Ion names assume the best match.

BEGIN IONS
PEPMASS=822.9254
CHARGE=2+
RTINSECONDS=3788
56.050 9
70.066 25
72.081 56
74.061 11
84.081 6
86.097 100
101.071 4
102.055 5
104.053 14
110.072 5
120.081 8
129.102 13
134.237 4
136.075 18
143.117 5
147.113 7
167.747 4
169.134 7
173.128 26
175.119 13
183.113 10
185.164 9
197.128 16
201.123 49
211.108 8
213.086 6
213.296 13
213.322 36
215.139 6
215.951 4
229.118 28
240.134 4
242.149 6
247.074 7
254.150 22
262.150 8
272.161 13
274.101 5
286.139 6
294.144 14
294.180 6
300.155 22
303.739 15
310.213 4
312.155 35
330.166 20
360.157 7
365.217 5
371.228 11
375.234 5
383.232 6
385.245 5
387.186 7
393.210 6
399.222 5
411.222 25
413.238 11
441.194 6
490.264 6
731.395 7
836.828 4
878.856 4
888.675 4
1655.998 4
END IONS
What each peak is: 175.119 (y1); 262.150 (y2); 375.234 (y3); 490.264 (y4); 731.395 (y6); 229.118 (b2); 330.166 (b3); 211.108 (b2-H2O); 312.155 (b3-H2O); 411.222 (b4-H2O); 102.055 (a1); 201.123 (a2); 242.149 (LQ internal); 254.150 (TVA-H2O internal); 272.161 (TVA internal); 286.139 (VAD internal); 300.155 (ADI internal); 371.228 (VTVA internal); 387.186 (TVAD internal); 399.222 (VADI internal); 413.238 (IADL internal); 72.081 (Imm-V); 74.061 (Imm-T); 86.097 (Imm-L/I); 101.071 (Imm-Q)
Likeliest peptide: EVTVADIADLQDISR
Conf.: 0.99
Modifications: none
Elemental formula: C69H117N19O27
Calculated mass: 1643.8366 Da
Matched intensity: 57%
Bond coverage: 7 of 14
Measured neutral mass: 1643.836 Da

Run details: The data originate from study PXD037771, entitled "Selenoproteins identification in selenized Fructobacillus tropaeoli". The sample was obtained from Fructobacillus tropaeoli. Conditions of this sample: strain: CRL 2034; material: cell-free extract; medium: MRSf; time: 24 h growth; extract: size-exclusion chromatography selenium peak fraction, trypsin digest. Protease used: trypsin. The fragmentation method was HCD, and the measurements were made on Q Exactive HF.